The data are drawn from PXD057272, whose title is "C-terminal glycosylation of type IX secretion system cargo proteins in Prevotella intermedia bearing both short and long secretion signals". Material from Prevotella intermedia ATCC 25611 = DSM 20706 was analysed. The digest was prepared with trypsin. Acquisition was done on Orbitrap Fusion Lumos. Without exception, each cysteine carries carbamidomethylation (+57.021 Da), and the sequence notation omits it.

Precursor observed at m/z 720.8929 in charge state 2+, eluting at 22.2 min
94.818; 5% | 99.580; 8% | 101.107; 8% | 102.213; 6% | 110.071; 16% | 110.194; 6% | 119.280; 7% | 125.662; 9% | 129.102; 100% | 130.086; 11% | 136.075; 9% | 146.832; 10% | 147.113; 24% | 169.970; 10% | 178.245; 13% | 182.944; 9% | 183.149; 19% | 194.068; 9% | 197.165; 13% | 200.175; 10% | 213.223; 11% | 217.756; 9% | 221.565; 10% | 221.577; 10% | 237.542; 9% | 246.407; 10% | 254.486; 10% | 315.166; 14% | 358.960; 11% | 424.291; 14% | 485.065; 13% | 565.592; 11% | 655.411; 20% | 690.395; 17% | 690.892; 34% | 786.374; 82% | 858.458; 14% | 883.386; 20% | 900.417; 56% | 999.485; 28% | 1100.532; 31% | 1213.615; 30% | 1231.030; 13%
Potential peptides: {"KVLTVNPNNENAK": 0.99}
Elemental formula: C61H105N19O21 | Calculated monoisotopic mass: 1439.7732 Da | Precursor error: -1.4 ppm | Bond coverage: 6 of 12 | Observed mass: 1439.771 Da | Peptide ends: one end was not made by the enzyme
Fragment matches: 101.107 a1 | 129.102 y1-H2O | 130.086 y1-NH3 | 147.113 y1 | 200.175 a2 | 315.166 y3-NH3 | 424.291 b4-H2O | 655.411 b6 | 786.374 y7 | 883.386 y8-NH3 | 900.417 y8 | 999.485 y9 | 1100.532 y10 | 1213.615 y11